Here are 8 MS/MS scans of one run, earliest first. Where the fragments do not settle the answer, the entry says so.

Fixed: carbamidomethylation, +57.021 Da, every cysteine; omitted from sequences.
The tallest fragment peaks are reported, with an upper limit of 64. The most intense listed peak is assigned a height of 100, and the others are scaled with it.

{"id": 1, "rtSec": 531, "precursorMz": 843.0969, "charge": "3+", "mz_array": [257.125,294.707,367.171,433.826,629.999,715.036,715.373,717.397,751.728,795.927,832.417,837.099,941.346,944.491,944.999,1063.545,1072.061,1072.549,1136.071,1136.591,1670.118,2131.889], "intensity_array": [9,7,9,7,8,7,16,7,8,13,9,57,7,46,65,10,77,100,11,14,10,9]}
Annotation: 795.93 y14++, 944.49 y17++, 1072.06 y20++, 715.04 y20+++, 1136.07 y21++, 257.13 b2, 1063.55 y20-NH3++, 367.17 b3-H2O, 837.10 precursor-H2O+++, 715.37 y20+++ iso1, 945.00 y17++ iso1
Candidates: {"QQQPGTPAEGAPQQEQAQRPPRK": "60%", "something unlisted": "40%"}
Observed mass: 2526.269 Da

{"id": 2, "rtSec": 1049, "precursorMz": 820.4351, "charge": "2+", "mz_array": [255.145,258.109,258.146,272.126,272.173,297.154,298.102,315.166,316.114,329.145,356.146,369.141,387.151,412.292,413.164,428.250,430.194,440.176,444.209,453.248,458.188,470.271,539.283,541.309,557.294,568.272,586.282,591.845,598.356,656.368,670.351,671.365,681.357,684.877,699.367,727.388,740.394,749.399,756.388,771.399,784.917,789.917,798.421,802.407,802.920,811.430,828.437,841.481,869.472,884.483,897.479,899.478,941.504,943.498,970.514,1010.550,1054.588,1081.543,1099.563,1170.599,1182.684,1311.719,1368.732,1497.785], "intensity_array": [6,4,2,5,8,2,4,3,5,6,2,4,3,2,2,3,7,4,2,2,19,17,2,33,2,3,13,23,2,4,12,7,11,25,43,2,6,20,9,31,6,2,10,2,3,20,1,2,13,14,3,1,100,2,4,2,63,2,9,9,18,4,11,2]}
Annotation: 272.17 y2, 470.27 y4, 541.31 y5, 670.35 y6, 771.40 y7, 884.48 y8, 941.50 y9, 1054.59 y10, 1182.68 y11, 591.85 y11++, 1311.72 y12, 656.37 y12++, 684.88 y13++, 1497.79 y14, 749.40 y14++, 784.92 y15++, 272.13 b3, 329.15 b4, 458.19 b5, 586.28 b6, 699.37 b7, 756.39 b8, 869.47 b9, 970.51 b10, 1099.56 b11, 1170.60 b12, 255.15 y2-NH3, 453.25 y4-NH3, 740.39 y14-H2O++, 440.18 b5-H2O, 568.27 b6-H2O, 681.36 b7-H2O, 1081.54 b11-H2O, 430.19 a5, 841.48 a9, 811.43 precursor-H2O++, 258.11 int AEG, 258.15 int EK, 297.15 int GEK-H2O, 298.10 int EGE-H2O, 315.17 int GEK, 316.11 int EGE, 387.15 int AEGE, 412.29 int KLGL, 428.25 int GEKL, 444.21 int EGEK
Candidates: {"AAEGEKLGLTEAPTPR": "99%"}
Modified residues: none
Formula: C70H118N20O25
Calculated monoisotopic mass: 1638.8577 Da
Precursor error: -1.3 ppm
Matched intensity: 91%
Bonds covered: 13 of 15
Observed mass: 1638.856 Da

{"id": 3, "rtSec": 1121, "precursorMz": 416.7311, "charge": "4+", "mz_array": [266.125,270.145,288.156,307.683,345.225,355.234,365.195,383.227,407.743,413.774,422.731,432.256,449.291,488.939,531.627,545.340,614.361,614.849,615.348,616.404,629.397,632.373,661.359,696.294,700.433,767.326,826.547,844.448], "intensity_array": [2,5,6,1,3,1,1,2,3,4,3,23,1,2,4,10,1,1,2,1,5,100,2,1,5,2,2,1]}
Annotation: 616.40 y5, 826.55 y7, 413.77 y7++, 449.29 y8++, 614.85 y11++, 488.94 y13+++, 531.63 y15+++, 767.33 b8
Candidates: {"AGAHVSDEAPLKLEVK": "90%"}
Modified residues: none
Formula: C73H122N20O24
Calculated monoisotopic mass: 1662.8941 Da
Precursor error: +0.7 ppm
Matched intensity: 9%
Bonds covered: 6 of 15
Observed mass: 1662.895 Da

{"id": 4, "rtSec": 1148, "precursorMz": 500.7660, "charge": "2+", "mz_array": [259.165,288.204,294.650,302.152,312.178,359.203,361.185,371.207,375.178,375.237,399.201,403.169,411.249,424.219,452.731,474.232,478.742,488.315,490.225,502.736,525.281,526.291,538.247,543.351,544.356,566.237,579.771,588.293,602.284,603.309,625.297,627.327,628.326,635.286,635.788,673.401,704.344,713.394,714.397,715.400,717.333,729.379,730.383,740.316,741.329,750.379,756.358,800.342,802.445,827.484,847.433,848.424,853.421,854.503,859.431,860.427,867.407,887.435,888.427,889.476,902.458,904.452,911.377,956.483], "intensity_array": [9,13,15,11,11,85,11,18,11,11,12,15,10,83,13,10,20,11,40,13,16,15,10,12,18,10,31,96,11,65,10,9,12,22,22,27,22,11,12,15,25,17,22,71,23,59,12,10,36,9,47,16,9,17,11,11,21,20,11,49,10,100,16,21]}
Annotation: 588.29 y5, 294.65 y5++, 717.33 y6, 887.44 y8
Candidates: {"LGIEPGQMR": "90%"}
Modified residues: none
Formula: C42H73N13O13S
Calculated monoisotopic mass: 999.5172 Da
Precursor error: +0.3 ppm
Matched intensity: 10%
Bonds covered: 3 of 8
Observed mass: 999.517 Da
Likely co-fragmented peptide: LVEPGHYMVDPSR, charge 3, m/z 500.58; its peaks: 359.20 y3, 474.23 y4, 704.34 y6, 867.41 y7

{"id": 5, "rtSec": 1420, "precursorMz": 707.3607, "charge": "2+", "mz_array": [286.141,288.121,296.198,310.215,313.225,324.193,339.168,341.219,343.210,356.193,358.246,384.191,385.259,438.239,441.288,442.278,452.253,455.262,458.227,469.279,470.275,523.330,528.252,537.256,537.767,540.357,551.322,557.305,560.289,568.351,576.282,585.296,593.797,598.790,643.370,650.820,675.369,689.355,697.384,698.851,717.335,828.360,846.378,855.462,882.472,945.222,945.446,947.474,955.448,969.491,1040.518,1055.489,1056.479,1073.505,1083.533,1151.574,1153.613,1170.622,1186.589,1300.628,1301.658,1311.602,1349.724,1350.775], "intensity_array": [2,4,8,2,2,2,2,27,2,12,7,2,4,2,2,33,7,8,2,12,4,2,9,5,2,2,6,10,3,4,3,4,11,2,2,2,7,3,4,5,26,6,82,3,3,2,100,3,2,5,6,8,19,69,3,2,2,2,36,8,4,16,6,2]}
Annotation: 385.26 y3, 442.28 y4, 557.31 y5, 717.34 y6, 846.38 y7, 945.45 y8, 1073.51 y9, 537.26 y9++, 1186.59 y10, 593.80 y10++, 1300.63 y11, 650.82 y11++, 341.22 b3, 469.28 b4, 568.35 b5, 697.38 b6, 828.36 y7-H2O, 1055.49 y9-H2O, 1056.48 y9-NH3, 528.25 y9-H2O++, 324.19 b3-NH3, 452.25 b4-NH3, 551.32 b5-NH3, 313.23 a3, 698.85 precursor-NH3++, 356.19 int NIQ, 455.26 int NIQV
Candidates: {"INIQVECDGPLR": "99%"}
Modified residues: only the fixed ones
Formula: C59H100N18O20S
Calculated monoisotopic mass: 1412.7082 Da
Precursor error: -1.0 ppm
Matched intensity: 80%
Bonds covered: 9 of 11
Observed mass: 1412.707 Da

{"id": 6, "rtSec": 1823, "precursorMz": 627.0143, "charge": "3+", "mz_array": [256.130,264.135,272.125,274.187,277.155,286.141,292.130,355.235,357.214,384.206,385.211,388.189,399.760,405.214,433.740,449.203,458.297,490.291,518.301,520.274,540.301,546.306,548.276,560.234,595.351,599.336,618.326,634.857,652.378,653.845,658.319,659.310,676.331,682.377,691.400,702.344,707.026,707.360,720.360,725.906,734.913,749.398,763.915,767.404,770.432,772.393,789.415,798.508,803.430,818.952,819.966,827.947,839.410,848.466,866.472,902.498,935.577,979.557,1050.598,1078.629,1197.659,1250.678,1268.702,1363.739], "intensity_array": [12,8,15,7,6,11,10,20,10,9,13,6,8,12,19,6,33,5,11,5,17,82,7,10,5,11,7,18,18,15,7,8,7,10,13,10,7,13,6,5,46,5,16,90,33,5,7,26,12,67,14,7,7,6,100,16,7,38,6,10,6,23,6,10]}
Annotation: 798.51 y8, 399.76 y8++, 935.58 y9, 1050.60 y10, 1197.66 y11, 599.34 y11++, 1268.70 y12, 634.86 y12++, 691.40 y13++, 734.91 y14++, 770.43 y15++, 818.95 y16++, 546.31 y16+++, 682.38 b7, 1250.68 y12-H2O, 725.91 y14-H2O++, 256.13 int PAS, 355.24 int VALA
Candidates: {"ELPASLAFDHPTVVALAK": "99%"}
Modified residues: none
Formula: C87H139N21O25
Calculated monoisotopic mass: 1878.0251 Da
Precursor error: -2.1 ppm
Matched intensity: 37%
Bonds covered: 9 of 17
Observed mass: 1878.021 Da

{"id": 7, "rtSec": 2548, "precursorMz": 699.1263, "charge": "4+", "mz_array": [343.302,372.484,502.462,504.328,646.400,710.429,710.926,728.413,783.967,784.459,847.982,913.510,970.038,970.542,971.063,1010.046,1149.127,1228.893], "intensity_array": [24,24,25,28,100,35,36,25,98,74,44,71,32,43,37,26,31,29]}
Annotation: 646.40 y12++, 710.43 y13++, 783.97 y14++, 847.98 y15++, 913.51 y16++, 970.04 y17++, 710.93 y13++ iso1, 970.54 y17++ iso1
Candidates: {"ADGGAAANNLLMQFQADVLGVPLVRPR": "60%", "something unlisted": "40%"}
Observed mass: 2792.476 Da

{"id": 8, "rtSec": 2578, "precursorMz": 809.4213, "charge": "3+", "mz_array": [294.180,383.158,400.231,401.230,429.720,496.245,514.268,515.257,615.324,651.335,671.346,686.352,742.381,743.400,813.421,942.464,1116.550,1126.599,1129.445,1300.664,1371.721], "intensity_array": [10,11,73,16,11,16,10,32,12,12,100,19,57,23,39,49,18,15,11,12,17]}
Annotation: 400.23 y3, 515.26 y4, 671.35 y6, 742.38 y7, 813.42 y8, 942.46 y9, 1126.60 y11, 1116.55 b11, 1300.66 b13, 383.16 b4-H2O, 496.25 b5-H2O
Candidates: {"SDPTLGTTETLIAALEAAGVDPQR": "90%"}
Modified residues: none
Formula: C103H172N28O39
Calculated monoisotopic mass: 2425.2336 Da
Precursor error: +3.5 ppm
Matched intensity: 75%
Bonds covered: 8 of 23
Observed mass: 2425.242 Da

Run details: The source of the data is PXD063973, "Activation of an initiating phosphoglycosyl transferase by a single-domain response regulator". The sample comes from Myxococcus xanthus DK 1622. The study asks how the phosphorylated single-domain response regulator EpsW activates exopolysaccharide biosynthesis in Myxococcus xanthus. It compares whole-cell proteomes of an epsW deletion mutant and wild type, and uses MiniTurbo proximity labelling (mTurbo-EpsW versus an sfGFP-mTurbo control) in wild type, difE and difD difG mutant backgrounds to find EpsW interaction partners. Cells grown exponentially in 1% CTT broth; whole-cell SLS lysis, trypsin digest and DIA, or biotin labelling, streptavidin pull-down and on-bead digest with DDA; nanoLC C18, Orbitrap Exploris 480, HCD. Sample details: strain: DK1622 background; material: cells. Protease used: trypsin. Peptides were fragmented with HCD and the spectra were recorded on Orbitrap Exploris 480.